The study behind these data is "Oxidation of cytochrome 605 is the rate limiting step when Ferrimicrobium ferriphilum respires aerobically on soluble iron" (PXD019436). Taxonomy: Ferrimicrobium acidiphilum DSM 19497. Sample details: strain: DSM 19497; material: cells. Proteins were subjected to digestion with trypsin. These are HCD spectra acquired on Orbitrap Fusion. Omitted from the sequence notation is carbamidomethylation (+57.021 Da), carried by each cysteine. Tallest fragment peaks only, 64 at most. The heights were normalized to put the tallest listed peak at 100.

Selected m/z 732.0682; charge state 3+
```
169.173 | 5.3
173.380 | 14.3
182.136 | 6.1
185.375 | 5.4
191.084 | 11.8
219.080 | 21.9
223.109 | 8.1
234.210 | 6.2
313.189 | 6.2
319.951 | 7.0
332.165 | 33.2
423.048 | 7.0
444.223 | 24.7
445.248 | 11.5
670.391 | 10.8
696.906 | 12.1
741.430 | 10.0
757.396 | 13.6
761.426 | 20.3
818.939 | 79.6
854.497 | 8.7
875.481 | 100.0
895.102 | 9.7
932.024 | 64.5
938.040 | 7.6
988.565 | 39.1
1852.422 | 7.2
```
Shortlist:
* SMLLIDEADRPVLALLPGDR (99%)
PTMs: none
Formula: C96H164N26O30S
Theoretical neutral mass: 2193.1827 Da
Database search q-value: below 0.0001
From protein: Proline--tRNA ligase (proS, A0A0D8FWE4)
Location: 284-303
Residues the ladder does not order: S1-M2, A8-L13, P17-R20
Peaks accounted for: a2 (191.084); b2 (219.080); b3 (332.165); y4 (444.223); b4 (445.248); y6 (670.391); y13++ (696.906); y7 (741.430); y14++ (761.426); y15++ (818.939); y16++ (875.481); y17++ (932.024); y18++ (988.565)